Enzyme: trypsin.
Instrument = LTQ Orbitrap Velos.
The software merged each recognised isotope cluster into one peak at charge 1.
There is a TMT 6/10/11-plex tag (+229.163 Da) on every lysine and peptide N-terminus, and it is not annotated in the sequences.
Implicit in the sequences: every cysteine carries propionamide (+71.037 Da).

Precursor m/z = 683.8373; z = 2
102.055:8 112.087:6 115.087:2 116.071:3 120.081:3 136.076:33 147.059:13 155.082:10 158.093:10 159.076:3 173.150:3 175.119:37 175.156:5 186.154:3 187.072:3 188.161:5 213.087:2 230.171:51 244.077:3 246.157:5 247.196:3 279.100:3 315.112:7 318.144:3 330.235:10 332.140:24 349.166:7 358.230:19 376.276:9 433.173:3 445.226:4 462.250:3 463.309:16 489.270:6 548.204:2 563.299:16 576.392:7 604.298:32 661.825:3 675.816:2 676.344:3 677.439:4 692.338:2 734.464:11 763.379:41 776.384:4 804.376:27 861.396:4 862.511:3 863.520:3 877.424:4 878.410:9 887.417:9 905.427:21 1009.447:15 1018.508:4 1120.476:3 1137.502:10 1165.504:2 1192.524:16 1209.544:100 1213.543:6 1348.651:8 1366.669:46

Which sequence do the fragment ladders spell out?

With m/z 683.8373 and charge 2+, the precursor has a neutral mass of 1365.660 Da.

y ladder (C-terminus first), start = water + proton (19.018):
y1 175.119: +156.101 = R
y2 349.166: +174.047 = C(+71.04)
y3 462.250: +113.084 = L/I
y4 563.299: +101.049 = T
y5 692.338: +129.039 = E
y6 763.379: +71.041 = A
y7 878.410: +115.031 = D
y8 1009.447: +131.037 = M
From the final y ion to the whole peptide (MH+): 357.22 = Q with the terminal +229.16

The b ions, taken from the N-terminus, build up from a proton (1.007):
b1 358.230: +357.223 = Q with the terminal +229.16
b2 489.270: +131.040 = M
b3 604.298: +115.028 = D
b5 804.376: +200.078 = possibly A + E (order not shown)
b6 905.427: +101.051 = T
b7 1018.508: +113.081 = L/I
MH+ less water exceeds the last b ion by 330.15, corresponding to possibly C(+71.04) + R (order not shown)

Match = QMDAETLCR, mass (calc.) = 1365.658 Da. Telling L from I takes more than these masses.

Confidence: confident, 99%
Annotated peaks:
102.055 immonium E
112.087 immonium R-NH3
158.093 y1-NH3
159.076 internal DA-CO
175.119 y1
187.072 internal DA
230.171 tag ion
330.235 a1
332.140 y2-NH3
349.166 y2
358.230 b1
445.226 y3-NH3
462.250 y3
489.270 b2
563.299 y4
604.298 b3
692.338 y5
763.379 y6
776.384 a5
804.376 b5
878.410 y7
887.417 b6-H2O
905.427 b6
1009.447 y8
1018.508 b7
1366.669 precursor